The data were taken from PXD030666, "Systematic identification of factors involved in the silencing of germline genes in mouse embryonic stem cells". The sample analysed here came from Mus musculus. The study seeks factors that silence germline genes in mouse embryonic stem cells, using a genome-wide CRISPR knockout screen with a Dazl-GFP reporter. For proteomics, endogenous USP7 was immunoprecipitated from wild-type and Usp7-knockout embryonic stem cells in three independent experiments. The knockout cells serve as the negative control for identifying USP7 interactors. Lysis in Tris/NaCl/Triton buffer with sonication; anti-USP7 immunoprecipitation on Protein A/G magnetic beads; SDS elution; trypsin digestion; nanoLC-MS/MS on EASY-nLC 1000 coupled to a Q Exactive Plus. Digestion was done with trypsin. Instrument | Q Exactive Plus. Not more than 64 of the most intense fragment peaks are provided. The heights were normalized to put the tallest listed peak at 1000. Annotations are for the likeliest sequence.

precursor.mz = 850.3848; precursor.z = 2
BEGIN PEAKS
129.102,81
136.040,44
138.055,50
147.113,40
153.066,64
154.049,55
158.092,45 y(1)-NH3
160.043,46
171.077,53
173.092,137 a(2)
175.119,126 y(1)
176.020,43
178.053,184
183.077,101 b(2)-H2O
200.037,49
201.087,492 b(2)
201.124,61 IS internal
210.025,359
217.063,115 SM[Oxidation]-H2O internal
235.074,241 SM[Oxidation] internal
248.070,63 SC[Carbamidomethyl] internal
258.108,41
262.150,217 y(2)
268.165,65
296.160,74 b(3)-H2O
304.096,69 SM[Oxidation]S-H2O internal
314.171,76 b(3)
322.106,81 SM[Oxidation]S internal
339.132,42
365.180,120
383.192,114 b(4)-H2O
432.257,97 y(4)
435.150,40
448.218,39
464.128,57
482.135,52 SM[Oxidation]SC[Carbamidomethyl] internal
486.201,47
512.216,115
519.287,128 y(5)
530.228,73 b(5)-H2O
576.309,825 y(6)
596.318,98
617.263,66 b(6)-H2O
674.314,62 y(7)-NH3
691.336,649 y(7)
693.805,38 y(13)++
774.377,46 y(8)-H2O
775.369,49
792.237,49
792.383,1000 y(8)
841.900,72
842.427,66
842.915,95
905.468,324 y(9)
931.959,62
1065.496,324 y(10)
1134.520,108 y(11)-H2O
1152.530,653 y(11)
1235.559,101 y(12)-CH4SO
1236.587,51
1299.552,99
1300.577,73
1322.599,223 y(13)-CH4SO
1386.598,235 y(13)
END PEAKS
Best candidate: EAISM[Oxidation]SC[Carbamidomethyl]ITN[Deamidated]GSGISR
P(correct): 99%
Not ruled out: none found
Mods: oxidation on M5, carbamidomethylation on C7 and deamidation on N10
Elemental formula: C66H114N20O28S2
Precursor error: -0.1 ppm
Matched intensity: 75%
Cleavages seen: 12 of 15
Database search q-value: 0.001
Protein match: Echinoderm microtubule-associated protein-like 4 (Eml4, Q3UMY5)
Location: 76-91
Species: Mus musculus
Precursor neutral mass: 1698.755 Da
Order not shown by the fragments: E1-A2, S4-M5, G13-I14